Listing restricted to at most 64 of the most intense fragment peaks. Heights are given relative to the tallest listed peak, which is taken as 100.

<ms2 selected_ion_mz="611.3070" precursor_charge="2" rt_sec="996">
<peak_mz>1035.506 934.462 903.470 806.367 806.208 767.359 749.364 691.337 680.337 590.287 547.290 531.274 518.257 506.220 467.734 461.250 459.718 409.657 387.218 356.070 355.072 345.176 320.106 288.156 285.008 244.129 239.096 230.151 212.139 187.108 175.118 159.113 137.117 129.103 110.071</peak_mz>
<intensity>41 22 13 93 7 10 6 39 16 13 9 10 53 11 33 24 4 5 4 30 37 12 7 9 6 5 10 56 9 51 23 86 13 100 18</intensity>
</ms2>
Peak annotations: 159.113 -> a2 | 175.118 -> y1 | 187.108 -> b2 | 212.139 -> TK-H2O internal | 230.151 -> TK internal | 244.129 -> KD internal | 288.156 -> b3 | 345.176 -> TKD internal | 461.250 -> y5 | 467.734 -> y9²⁺ | 518.257 -> y10²⁺ | 531.274 -> b5 | 590.287 -> y6 | 691.337 -> y7 | 806.367 -> y8 | 934.462 -> y9 | 1035.506 -> y10
Ranked matches:
* SVTKDTEGSAAR (confident)
Elemental formula: C48H84N16O21; Calculated monoisotopic mass: 1220.5997 Da; Precursor error: -0.2 ppm; Intensity explained: 65%; Organism: Mus musculus

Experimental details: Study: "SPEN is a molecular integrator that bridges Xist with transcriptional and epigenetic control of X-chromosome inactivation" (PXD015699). Species sampled: Mus musculus. Recorded for this sample: material: nuclear extract; extract: GFP-trap immunoprecipitate. Protein cleavage by trypsin. Precursors were fragmented using HCD; instrument: Q Exactive HF-X.